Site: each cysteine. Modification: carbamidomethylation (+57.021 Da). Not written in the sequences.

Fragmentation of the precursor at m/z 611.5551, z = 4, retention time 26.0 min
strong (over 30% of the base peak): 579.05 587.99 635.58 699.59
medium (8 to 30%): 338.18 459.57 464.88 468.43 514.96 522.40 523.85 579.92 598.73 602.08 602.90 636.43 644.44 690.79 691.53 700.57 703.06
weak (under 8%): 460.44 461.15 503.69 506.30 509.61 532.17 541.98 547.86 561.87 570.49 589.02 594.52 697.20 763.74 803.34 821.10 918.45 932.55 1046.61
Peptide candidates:
- TVHSYTNDQQILDLPHKDYR (secure)
Modified residues: none
Elemental formula: C107H163N31O35
Error: -0.6 ppm
Explained intensity: 69%
Bond coverage: 7 of 19
Species: Bacillus subtilis
Measured neutral mass: 2442.191 Da
Termini: one end was not made by the enzyme
Marked peaks: 464.88 y7^2+ | 522.40 y8^2+ | 635.58 y10^2+ | 699.59 y11^2+ | 763.74 y12^2+ | 821.10 y13^2+ | 547.86 y13^3+ | 803.34 b7 | 918.45 b8 | 459.57 b8^2+ | 1046.61 b9 | 523.85 b9^2+ | 587.99 b10^2+ | 644.44 b11^2+ | 338.18 y2 or b3 | 579.05 y9^2+ or b10-H2O^2+ | 703.06 y17^3+ or b18^3+

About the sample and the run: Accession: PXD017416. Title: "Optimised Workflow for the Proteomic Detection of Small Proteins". Sample from Bacillus subtilis subsp. subtilis str. 168. The sample: strain: 168 trp+; material: cells (intracellular proteins); extract: Arg-C digest; method: LTQ Orbitrap Elite, CID. Which fragmentation method? CID. Fragments were measured at unit resolution, so match them within 0.5 m/z.